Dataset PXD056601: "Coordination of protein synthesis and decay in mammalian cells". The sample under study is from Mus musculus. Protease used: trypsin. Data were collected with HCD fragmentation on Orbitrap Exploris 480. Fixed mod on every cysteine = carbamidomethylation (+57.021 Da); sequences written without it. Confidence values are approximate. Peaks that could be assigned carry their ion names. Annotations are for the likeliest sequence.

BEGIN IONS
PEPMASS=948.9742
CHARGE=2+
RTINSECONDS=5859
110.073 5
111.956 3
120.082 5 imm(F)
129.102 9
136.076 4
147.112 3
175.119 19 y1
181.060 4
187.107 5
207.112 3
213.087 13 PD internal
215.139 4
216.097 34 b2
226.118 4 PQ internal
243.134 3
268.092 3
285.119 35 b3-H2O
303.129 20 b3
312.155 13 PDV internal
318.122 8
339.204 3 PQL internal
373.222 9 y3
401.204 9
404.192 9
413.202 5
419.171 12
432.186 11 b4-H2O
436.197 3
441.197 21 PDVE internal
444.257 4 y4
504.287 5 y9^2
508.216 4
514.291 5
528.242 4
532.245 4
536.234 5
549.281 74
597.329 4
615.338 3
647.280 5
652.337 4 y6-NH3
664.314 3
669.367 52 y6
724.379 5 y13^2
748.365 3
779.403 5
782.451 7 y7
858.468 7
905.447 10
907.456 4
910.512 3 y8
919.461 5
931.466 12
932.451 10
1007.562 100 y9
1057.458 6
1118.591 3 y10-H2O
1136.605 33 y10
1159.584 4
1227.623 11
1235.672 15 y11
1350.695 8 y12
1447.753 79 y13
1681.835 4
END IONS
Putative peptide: SQSFPDVEPQLPQAPTR - 99%
Mods: none
Molecular formula: C83H129N23O28
Mass error: -2.1 ppm
Bonds covered: 13 of 16
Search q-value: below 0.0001
Protein's organism: Mus musculus
Measured neutral mass: 1895.934 Da